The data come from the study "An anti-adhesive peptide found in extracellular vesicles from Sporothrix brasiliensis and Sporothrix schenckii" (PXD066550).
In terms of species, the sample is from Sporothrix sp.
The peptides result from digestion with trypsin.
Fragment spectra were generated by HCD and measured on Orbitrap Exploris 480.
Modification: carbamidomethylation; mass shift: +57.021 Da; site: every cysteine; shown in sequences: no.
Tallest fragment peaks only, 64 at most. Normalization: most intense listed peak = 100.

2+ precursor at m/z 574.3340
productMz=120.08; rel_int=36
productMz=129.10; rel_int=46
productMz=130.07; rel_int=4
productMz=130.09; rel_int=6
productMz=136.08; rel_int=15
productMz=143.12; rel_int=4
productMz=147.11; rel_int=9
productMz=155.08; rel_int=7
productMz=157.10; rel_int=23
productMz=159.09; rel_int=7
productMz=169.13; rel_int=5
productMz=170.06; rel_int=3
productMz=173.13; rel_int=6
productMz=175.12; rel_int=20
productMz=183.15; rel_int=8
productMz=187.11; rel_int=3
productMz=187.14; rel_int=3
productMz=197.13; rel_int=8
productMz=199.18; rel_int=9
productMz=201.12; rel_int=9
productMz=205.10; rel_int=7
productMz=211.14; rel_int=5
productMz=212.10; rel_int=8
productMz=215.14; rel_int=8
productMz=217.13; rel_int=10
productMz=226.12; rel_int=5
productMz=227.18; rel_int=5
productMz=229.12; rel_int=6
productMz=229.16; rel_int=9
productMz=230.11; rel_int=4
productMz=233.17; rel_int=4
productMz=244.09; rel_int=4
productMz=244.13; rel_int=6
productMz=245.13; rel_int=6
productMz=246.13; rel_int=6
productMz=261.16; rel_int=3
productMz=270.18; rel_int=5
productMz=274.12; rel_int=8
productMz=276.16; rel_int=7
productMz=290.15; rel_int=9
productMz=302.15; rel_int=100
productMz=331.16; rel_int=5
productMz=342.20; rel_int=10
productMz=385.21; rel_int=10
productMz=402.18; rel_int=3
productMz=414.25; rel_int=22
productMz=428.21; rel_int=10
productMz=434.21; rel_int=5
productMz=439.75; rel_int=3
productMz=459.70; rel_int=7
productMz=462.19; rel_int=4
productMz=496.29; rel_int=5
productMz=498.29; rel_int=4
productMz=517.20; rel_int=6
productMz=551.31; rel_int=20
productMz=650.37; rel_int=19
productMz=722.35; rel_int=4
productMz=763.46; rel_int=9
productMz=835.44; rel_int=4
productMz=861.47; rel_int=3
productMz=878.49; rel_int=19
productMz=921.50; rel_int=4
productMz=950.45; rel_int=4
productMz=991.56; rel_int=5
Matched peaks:
* 129.10 = a1
* 157.10 = b1
* 414.25 = y4
* 551.31 = y5
* 175.12 = y1
* 650.37 = y6
* 878.49 = y8
* 342.20 = int. LDI
* 385.21 = b3
* 763.46 = y7
* 276.16 = y5++
* 270.18 = b2
* 991.56 = y9
* 496.29 = y9++
* 498.29 = b4
* 861.47 = y8-NH3
* 439.75 = y8++
Suggested sequence: [Carbamyl]-LLDIVHPAAR
Reliability: favoured, 80%
Other contenders: none close